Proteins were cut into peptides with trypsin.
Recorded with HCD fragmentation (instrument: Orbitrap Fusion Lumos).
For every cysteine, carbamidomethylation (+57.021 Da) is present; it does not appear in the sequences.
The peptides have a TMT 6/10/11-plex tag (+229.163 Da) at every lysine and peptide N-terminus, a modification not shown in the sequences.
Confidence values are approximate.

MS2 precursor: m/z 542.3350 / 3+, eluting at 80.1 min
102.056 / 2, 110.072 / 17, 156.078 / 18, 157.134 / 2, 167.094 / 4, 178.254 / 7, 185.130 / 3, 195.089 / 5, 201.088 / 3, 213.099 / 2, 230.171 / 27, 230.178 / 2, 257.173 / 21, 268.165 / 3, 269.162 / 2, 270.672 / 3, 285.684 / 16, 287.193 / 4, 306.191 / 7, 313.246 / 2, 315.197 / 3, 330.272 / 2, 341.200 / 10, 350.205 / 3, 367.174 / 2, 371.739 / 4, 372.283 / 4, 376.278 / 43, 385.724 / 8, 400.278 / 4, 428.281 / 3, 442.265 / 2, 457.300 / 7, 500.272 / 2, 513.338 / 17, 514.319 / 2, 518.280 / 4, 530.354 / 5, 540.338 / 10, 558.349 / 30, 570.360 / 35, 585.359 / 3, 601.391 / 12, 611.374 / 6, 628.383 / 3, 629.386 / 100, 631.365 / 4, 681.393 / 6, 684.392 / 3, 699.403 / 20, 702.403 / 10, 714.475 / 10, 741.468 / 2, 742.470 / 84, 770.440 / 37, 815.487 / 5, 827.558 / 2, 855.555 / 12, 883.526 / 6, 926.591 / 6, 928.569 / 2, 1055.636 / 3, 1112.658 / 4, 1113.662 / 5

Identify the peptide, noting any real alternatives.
{"GIGTALIAEGHK": "confident, 99%"}

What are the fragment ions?
629.386,b5
742.470,b6
376.278,y1
770.440,y5
570.360,y3
558.349,b4
230.171,whole tag
257.173,y2^2
699.403,y4
110.072,immonium H
513.338,y2
285.684,y3^2
601.391,a5
855.555,b7
341.200,y4-18^2
714.475,a6
540.338,b4-18
385.724,y5^2
457.300,b3
681.393,y4-18
883.526,y6
611.374,b5-18
926.591,b8
530.354,a4
195.089,internal GH
1113.662,b10 13C
167.094,internal GH-28
372.283,a2
400.278,b2
1112.658,b10
287.193,b1
350.205,y4^2
1055.636,b9
185.130,internal AL
201.088,internal AE
827.558,a7
157.134,internal AL-28
442.265,y6^2
102.056,immonium E